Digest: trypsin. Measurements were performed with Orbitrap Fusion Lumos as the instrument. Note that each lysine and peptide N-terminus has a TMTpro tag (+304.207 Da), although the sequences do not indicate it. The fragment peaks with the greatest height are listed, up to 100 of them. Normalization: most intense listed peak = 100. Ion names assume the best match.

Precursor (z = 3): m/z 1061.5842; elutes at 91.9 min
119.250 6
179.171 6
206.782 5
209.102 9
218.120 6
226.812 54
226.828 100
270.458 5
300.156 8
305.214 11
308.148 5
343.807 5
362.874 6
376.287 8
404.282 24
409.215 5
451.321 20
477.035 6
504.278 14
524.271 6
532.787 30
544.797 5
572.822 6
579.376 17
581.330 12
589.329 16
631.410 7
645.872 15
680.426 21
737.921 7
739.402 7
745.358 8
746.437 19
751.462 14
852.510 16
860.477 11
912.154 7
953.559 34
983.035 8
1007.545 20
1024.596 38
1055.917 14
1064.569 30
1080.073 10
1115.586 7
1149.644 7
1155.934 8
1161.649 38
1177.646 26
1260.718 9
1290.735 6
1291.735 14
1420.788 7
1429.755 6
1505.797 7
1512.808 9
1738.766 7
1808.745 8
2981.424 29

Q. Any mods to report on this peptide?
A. No, nothing to report.

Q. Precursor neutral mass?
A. Neutral mass = 3 × (m/z − 1.00728) = 3181.731 Da.

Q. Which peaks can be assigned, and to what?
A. [(451.321, "y_1"), (579.376, "y_2"), (680.426, "y_3"), (751.462, "y_4"), (852.510, "y_5"), (953.559, "y_6"), (1024.596, "y_7"), (1161.649, "y_8"), (581.330, "y_8(2+)"), (1260.718, "y_9"), (404.282, "b_1"), (631.410, "b_3"), (746.437, "b_4"), (860.477, "b_5"), (1007.545, "b_6"), (1064.569, "b_7"), (1177.646, "b_8"), (1290.735, "b_9"), (1080.073, "b_17(2+)"), (1115.586, "b_18(2+)"), (572.822, "y_8-17(2+)"), (376.287, "a_1"), (1055.917, "parent-17(3+)"), (209.102, "int. HA"), (300.156, "int. IEG"), (305.214, "cleaved tag")]

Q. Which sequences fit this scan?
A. VINDNFGIIEGLMTTVHATTATQK 99%

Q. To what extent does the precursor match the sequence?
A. Using the theoretical m/z of 1061.5840, one obtains an error of +0.2 ppm.